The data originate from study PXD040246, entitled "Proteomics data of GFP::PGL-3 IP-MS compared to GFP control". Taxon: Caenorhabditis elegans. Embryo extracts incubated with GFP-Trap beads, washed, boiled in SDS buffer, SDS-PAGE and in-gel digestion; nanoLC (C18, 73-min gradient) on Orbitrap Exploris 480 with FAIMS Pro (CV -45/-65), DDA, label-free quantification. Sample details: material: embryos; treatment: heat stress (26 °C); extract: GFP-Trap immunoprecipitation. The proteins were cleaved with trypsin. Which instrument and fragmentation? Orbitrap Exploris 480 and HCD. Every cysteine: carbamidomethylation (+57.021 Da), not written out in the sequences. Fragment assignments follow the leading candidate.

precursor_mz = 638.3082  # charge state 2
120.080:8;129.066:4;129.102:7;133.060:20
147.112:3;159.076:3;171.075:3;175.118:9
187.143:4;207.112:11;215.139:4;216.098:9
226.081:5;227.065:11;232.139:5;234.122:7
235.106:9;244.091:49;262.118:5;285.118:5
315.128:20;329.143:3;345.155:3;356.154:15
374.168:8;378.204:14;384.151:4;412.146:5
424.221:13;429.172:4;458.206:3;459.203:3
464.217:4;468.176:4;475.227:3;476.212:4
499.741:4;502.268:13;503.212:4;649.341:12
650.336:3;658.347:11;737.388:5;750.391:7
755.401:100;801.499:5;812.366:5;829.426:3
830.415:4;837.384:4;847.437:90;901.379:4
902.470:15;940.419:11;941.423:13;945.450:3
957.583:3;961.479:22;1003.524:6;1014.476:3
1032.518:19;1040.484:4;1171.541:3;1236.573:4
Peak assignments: 847.437: y_8 | 244.091: b_2 | 961.479: y_9 | 315.128: b_3 | 1032.518: y_10 | 424.221: y_8(2+) | 502.268: y_5 | 649.341: y_6 | 227.065: b_2-17 | 175.118: y_1 | 216.098: a_2 | 120.080: F immonium | 750.391: y_7 | 232.139: y_2 | 226.081: b_2-18 | 412.146: b_4-17 | 429.172: b_4 | 830.415: y_8-17 | 829.426: y_8-18
Putative peptide: DQANPTFGNVGR
Match confidence: 99%
Alternatives: none
Molecular formula: C53H82N18O19
Precursor error: +1.2 ppm
Bonds covered: 8 of 11
Source protein: Uncharacterized protein (C50E3.12, Q22935)
Position in protein: 236-247
Residues whose order the peaks leave open: D1-Q2, G8-V10